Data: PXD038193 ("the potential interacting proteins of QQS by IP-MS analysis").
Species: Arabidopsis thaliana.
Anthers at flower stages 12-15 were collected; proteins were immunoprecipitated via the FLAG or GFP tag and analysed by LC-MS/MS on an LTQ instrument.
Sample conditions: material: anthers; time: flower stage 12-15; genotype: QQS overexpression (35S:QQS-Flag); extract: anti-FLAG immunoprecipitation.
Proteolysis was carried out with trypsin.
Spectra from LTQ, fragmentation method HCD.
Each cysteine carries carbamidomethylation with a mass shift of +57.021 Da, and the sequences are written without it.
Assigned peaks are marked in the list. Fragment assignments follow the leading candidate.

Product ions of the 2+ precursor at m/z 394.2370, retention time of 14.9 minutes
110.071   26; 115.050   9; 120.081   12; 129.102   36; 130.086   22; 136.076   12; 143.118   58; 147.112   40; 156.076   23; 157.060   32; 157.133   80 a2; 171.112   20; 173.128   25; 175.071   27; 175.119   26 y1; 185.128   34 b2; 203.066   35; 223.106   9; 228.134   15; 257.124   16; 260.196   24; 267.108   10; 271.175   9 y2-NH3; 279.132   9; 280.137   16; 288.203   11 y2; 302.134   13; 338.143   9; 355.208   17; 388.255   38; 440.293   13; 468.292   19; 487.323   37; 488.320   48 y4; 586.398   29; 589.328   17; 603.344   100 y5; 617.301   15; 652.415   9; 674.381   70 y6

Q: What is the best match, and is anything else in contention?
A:
1. LADTVIR [0.95]

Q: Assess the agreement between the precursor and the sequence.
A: From the calculated m/z, 394.2373, an error of -0.6 ppm follows.

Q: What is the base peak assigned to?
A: At m/z 603.344 the ion is y5, which denotes the last 5 residues (DTVIR), charge 1+.

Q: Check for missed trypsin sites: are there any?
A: Missed cleavages: none.